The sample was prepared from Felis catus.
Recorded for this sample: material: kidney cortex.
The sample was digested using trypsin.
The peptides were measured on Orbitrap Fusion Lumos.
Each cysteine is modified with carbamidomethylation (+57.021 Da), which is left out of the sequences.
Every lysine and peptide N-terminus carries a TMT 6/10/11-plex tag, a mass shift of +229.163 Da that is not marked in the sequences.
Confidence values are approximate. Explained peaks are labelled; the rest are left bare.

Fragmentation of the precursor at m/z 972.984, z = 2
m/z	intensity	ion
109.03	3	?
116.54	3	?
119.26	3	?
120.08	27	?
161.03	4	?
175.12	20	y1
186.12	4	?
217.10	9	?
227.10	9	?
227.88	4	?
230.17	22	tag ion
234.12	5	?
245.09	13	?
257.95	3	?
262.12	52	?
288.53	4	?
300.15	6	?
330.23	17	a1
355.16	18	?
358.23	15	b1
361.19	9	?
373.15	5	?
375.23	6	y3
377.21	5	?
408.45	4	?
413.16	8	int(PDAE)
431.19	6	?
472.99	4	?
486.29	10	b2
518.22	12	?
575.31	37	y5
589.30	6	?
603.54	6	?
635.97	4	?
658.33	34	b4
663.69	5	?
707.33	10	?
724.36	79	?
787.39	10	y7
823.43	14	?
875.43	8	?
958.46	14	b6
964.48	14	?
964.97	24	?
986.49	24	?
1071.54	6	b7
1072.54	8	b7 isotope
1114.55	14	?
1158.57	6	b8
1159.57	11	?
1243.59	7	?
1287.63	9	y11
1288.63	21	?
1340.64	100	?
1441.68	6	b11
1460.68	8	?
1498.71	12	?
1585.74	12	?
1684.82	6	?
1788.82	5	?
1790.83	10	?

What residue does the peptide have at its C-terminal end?
Arginine, written R.

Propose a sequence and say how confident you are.
1) QQGDWNLSPDAEISR: near certain, 99%

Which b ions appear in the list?
b1, b2, b4, b6, b7, b8 and b11.

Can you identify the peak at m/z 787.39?
That peak, m/z 787.39, is y7: the last 7 residues (PDAEISR), charge 1+.